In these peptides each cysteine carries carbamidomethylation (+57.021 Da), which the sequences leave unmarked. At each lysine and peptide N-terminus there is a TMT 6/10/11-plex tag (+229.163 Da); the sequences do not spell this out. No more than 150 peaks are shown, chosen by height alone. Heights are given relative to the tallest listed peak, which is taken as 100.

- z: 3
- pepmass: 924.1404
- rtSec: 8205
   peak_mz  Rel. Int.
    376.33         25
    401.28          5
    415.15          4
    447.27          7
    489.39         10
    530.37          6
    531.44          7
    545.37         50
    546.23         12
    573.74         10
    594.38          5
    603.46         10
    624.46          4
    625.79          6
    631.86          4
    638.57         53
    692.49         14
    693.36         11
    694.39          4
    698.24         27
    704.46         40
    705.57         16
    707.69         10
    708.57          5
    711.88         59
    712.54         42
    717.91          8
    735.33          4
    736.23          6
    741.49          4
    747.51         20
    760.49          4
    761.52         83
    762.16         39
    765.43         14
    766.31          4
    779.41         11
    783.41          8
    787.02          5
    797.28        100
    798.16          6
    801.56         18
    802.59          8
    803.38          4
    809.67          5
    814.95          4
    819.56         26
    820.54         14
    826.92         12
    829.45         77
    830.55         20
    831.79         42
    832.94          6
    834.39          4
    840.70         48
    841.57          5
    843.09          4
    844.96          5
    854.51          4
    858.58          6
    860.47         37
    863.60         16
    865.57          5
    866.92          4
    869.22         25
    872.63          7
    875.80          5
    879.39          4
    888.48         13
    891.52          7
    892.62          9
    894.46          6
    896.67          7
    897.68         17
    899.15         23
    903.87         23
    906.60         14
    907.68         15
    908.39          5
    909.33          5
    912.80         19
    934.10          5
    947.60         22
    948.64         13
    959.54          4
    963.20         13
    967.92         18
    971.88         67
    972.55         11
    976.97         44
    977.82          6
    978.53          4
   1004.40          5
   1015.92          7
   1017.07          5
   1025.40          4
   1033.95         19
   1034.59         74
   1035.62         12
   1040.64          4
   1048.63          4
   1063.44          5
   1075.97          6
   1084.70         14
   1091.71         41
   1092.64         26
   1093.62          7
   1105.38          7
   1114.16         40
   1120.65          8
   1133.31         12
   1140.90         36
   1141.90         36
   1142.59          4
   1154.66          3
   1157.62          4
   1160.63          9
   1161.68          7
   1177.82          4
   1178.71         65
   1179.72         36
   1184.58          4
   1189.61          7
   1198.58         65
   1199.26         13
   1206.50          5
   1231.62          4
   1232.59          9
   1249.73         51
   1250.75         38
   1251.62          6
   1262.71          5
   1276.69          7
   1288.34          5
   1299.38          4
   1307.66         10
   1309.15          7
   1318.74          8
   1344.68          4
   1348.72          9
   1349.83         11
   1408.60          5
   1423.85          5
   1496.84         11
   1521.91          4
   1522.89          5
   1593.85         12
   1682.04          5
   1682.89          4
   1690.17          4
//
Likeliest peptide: SLDFHPYGEFVASGSQDTNIK 99%
Modified residues: only the fixed ones | Chemical formula: C119[13C]8H190N28[15N]2O39 | Precursor error: -0.8 ppm | Intensity explained: 55% | Bond coverage: 16 of 20 | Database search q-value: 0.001 | Protein's organism: Homo sapiens | Observed mass: 2769.399 Da
Matched peaks:
  376.33 y1
  489.39 y2
  545.37 b3
  546.23 b3 M+1
  603.46 y3
  638.57 b9^2+
  692.49 b4
  704.46 y4
  705.57 y4 M+1
  711.88 b10^2+
  761.52 b11^2+
  797.28 b12^2+
  801.56 y5-H2O
  802.59 y5-H2O M+1
  819.56 y5
  820.54 y5 M+1
  829.45 b5
  830.55 b5 M+1
  840.70 b13^2+
  869.22 b14^2+
  912.80 b15^2+
  947.60 y6
  948.64 y6 M+1
  971.88 y16^2+
  976.97 b16^2+
  1033.95 b17^2+
  1034.59 y7
  1035.62 y7 M+1
  1084.70 b18^2+
  1091.71 y8
  1092.64 y8 M+1
  1141.90 b19^2+
  1160.63 y9-H2O
  1178.71 y9
  1179.72 y9 M+1
  1249.73 y10
  1250.75 y10 M+1
  1348.72 y11
  1521.91 b11
  1682.04 y14
  1682.89 y14 M+1

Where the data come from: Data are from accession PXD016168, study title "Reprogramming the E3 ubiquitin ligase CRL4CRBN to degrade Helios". The analysed material came from Homo sapiens. Digestion was done with trypsin. Fragment spectra were generated by CID and measured on Orbitrap Fusion Lumos. MS2 resolution: low (0.5 m/z tolerance).